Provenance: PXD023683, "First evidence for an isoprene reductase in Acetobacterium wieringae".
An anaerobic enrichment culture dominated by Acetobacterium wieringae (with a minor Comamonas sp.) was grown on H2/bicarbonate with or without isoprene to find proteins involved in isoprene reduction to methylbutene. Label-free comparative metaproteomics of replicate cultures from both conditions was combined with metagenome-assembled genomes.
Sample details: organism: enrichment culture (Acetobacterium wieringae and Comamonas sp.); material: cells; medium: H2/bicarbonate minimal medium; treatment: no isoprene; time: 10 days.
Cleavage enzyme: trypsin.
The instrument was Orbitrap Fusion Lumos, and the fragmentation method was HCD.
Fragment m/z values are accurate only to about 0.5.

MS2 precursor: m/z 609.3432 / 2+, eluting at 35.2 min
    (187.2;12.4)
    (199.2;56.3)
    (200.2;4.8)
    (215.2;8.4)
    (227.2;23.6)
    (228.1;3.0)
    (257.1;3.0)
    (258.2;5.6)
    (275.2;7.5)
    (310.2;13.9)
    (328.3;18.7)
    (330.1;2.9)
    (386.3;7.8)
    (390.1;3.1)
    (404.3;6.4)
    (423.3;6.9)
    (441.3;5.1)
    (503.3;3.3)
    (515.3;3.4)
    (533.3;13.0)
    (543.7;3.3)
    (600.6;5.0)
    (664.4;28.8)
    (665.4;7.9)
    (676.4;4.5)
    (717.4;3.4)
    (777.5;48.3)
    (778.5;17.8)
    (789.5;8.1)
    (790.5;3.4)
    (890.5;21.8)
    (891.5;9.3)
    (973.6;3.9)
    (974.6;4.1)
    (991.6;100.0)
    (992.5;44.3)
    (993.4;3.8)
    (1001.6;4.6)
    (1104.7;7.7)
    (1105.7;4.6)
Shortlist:
* IITILMEEQK [0.99]
Formula: C54H96N12O17S
Calculated monoisotopic mass: 1216.6737 Da
Bonds covered: 8 of 9
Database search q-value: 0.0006
Precursor neutral mass: 1216.672 Da
Fragment annotation: 199.2 a2, 227.2 b2, 257.1 y2-H2O, 258.2 y2-NH3, 275.2 y2, 310.2 b3-H2O, 328.3 b3, 386.3 y3-H2O, 404.3 y3, 423.3 b4-H2O, 441.3 b4, 515.3 y4-H2O, 533.3 y4, 664.4 y5, 665.4 y5+i, 777.5 y6, 778.5 y6+i, 890.5 y7, 891.5 y7+i, 973.6 y8-H2O, 974.6 y8-NH3, 991.6 y8, 992.5 y8+i, 1104.7 y9, 1105.7 y9+i